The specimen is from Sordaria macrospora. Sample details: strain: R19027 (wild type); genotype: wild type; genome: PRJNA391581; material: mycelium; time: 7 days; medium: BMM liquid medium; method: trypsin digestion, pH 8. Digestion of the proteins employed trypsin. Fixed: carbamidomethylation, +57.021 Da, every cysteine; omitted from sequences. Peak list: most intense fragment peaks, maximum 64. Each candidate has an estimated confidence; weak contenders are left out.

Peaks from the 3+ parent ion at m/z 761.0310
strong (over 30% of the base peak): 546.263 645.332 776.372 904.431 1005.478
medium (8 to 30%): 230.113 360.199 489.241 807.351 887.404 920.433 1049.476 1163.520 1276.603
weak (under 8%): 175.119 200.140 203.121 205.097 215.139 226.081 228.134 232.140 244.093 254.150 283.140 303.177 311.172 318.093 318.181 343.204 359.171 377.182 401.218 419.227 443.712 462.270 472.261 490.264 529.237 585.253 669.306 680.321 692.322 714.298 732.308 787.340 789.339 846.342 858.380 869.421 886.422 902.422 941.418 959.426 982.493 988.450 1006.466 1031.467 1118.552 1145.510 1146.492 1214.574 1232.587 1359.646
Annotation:
175.119  y1+ +R
232.140  y2+ +G
303.177  y3+ +A
360.199  y4+ +G
489.241  y5+ +E
546.263  y6+ +G
645.332  y7+ +V
776.372  y8+ +M
904.431  y9+ +Q
1005.478  y10+ +T
1118.552  y11+ +L
205.097  b2+ +FG
318.181  b3+ +I
419.227  b4+ +T
490.264  b5+ +A
692.322  b7+ +SD
807.351  b8+ +D
920.433  b9+ +L
1049.476  b10+ +E
1163.520  b11+ +N
1276.603  b12+ +L
529.237  y6-NH3+
886.422  y9-H2O+
887.404  y9-NH3+
443.712  y9-H2O++
988.450  y10-NH3+
401.218  b4-H2O+
789.339  b8-H2O+
902.422  b9-H2O+
1031.467  b10-H2O+
1145.510  b11-H2O+
1146.492  b11-NH3+
1359.646  b13-H2O+
462.270  a5+
200.140  internal-NL-CO
215.139  internal-IT
226.081  internal-EN-H2O
228.134  internal-NL
230.113  internal-TQ
244.093  internal-EN
318.093  internal-SDD
359.171  internal-QMV
Putative IDs:
- FGITASDDLENLTQMVGEGAGR, confident, 99%
Monoisotopic mass: 2280.0692 Da
Precursor mass error: +0.9 ppm
Backbone bonds with an ion: 19 of 21
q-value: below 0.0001
Neutral mass: 2280.071 Da